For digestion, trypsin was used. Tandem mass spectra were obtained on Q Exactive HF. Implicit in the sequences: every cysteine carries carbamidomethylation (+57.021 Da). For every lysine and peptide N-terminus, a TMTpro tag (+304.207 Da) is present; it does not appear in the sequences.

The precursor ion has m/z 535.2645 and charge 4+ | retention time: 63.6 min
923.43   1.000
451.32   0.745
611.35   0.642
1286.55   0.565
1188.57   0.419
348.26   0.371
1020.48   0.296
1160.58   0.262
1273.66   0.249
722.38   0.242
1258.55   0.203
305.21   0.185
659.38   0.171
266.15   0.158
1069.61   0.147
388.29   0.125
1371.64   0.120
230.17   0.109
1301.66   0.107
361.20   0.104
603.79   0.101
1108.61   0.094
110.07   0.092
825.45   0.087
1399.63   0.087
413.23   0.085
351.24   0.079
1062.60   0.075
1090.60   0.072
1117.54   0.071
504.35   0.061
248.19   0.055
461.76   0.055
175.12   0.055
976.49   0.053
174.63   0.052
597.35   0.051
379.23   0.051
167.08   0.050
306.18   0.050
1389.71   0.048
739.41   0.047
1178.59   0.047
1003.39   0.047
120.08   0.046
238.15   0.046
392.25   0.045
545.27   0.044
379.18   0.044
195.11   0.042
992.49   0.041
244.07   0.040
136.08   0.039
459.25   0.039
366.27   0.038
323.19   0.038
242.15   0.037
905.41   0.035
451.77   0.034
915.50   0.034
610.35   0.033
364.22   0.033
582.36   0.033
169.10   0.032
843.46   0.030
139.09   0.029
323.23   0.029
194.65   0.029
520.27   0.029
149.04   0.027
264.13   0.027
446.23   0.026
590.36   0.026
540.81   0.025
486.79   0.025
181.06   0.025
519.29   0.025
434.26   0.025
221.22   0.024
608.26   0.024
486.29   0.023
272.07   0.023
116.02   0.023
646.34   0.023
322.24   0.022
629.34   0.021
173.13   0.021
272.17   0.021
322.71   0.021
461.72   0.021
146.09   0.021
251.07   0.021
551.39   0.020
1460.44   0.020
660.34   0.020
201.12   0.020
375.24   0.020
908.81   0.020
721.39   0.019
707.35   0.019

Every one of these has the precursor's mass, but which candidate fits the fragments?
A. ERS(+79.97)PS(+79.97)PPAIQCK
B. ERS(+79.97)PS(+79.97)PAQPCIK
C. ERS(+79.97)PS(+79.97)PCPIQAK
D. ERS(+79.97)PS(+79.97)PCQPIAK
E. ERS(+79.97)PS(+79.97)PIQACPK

Answer: A
In terms of matched b and y ions, the counts are 10 for A, 4 for B, 4 for C, 4 for D and 4 for E.

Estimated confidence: confident
Matched peaks: y1 = 451.32 | y2 = 611.35 | y2^2+ = 306.18 | y3 = 739.41 | b1 = 434.26 | b2 = 590.36 | b3^2+ = 379.18 | b7^2+ = 608.26 | b8 = 1286.55 | b9 = 1399.63 | y3-NH3 = 722.38 | b3-H3PO4 = 659.38 | b5-H3PO4 = 923.43 | b5-H2O = 1003.39 | b6-H3PO4 = 1020.48 | b7-H3PO4 = 1117.54 | b8-H3PO4 = 1188.57 | b9-H3PO4 = 1301.66 | a8 = 1258.55 | a9 = 1371.64 | internal-PA = 169.10 | internal-PP = 195.11 | internal-IQ = 242.15 | internal-PPA = 266.15 | internal-PPAI = 379.23 | cleaved tag = 305.21